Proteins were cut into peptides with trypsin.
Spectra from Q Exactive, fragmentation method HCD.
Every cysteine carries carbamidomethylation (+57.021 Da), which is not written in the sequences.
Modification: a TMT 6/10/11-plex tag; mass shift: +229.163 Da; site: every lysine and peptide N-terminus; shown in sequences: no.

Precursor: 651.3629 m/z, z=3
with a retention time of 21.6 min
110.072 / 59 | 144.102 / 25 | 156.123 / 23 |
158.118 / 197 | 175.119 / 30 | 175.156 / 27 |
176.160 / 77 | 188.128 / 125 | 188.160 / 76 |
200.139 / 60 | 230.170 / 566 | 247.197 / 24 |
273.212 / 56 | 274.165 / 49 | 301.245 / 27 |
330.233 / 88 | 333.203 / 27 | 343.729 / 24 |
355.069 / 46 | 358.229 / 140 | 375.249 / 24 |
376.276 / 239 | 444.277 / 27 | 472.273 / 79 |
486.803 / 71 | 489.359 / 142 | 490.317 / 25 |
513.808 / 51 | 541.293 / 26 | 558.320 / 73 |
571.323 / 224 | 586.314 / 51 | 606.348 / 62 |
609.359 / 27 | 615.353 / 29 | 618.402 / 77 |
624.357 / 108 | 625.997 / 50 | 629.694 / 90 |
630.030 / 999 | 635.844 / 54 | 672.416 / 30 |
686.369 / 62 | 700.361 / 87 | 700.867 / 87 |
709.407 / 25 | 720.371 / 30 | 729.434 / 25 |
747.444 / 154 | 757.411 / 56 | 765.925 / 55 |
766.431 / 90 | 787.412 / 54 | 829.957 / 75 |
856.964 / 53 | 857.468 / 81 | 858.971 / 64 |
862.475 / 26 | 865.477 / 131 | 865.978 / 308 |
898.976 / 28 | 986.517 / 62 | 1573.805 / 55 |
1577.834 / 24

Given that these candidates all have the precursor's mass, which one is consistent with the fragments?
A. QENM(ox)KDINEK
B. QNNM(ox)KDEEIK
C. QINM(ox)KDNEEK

Choose B, QNNM(ox)KDEEIK.

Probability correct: 99%
Fragment assignments:
mz,ion
376.276,y(1)
489.359,y(2)
618.402,y(3)
747.444,y(4)
862.475,y(5)
358.229,b(1)
472.273,b(2)
586.314,b(3)
729.434,y(4)-H2O
1577.834,y(9)-NH3
330.233,a(1)
444.277,a(2)
558.320,a(3)
630.030,precursor-CH4SO+++
230.170,whole tag